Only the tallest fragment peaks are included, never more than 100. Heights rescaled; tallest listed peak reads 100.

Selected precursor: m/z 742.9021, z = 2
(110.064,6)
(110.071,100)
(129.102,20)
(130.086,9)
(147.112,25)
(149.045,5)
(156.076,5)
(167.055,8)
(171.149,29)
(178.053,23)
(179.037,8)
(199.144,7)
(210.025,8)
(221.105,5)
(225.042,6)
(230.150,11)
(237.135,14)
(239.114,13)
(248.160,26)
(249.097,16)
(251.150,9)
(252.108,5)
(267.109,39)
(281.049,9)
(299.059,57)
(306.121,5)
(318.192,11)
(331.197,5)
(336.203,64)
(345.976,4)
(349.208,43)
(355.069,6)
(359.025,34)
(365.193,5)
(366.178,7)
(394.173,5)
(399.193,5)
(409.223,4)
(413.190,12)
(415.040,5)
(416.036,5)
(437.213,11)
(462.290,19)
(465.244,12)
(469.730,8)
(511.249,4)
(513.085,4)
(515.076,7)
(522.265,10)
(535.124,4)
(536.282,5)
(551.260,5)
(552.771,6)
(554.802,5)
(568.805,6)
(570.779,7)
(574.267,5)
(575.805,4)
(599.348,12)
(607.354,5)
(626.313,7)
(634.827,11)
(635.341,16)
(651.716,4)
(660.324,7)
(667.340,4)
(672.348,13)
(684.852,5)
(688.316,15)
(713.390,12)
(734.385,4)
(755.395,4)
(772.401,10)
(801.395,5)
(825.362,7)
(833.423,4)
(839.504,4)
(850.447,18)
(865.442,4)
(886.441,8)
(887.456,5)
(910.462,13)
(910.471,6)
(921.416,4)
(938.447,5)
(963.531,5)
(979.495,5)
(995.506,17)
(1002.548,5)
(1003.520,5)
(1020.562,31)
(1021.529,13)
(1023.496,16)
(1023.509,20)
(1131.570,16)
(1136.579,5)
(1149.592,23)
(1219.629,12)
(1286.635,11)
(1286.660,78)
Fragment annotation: 147.112 = y1 +K, 248.160 = y2 +T, 349.208 = y3 +T, 462.290 = y4 +L, 599.348 = y5 +H, 713.390 = y6 +N, 850.447 = y7 +H, 963.531 = y8 +L, 1020.562 = y9 +G, 1149.592 = y10 +E, 1286.660 = y11 +H, 199.144 = b2 +VV, 336.203 = b3 +H, 465.244 = b4 +E, 522.265 = b5 +G, 635.341 = b6 +L, 772.401 = b7 +H, 886.441 = b8 +N, 1023.509 = b9 +H, 1136.579 = b10 +L, 568.805 = b10 2+, 129.102 = y1-H2O, 130.086 = y1-NH3, 230.150 = y2-H2O, 331.197 = y3-H2O, 833.423 = y7-NH3, 1002.548 = y9-H2O, 1003.520 = y9-NH3, 1131.570 = y10-H2O, 634.827 = y11-H2O 2+, 684.852 = y12-NH3 2+, 318.192 = b3-H2O, 1219.629 = b11-H2O, 171.149 = a2, 607.354 = a6, 995.506 = a9, 734.385 = prec-NH3 2+, 237.135 = VH internal, 239.114 = HE-CO internal, 249.097 = HE-H2O internal, 251.150 = LH internal, 252.108 = HN internal, 267.109 = HE internal, 365.193 = LHN internal, 366.178 = VHE internal, 437.213 = HEGL internal, 110.071 = imm. H
Top hit: VVHEGLHNHLTTK (prob. 0.99)
Elemental formula: C65H105N21O19; Monoisotopic mass: 1483.7896 Da; Intensity explained: 66%; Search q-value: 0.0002; Termini: one end was not made by the enzyme; Order not fixed by the main ion series: none

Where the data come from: Organism: Mus musculus. Conditions of this sample: strain: C57BL/6J; material: testis; time: 8 weeks of age; extract: calmodulin immunoprecipitation eluate. The protease used was trypsin. Instrument | Q Exactive HF. Peaks come from MaxQuant's processed lists, in which most multiply charged fragments are given as 1+.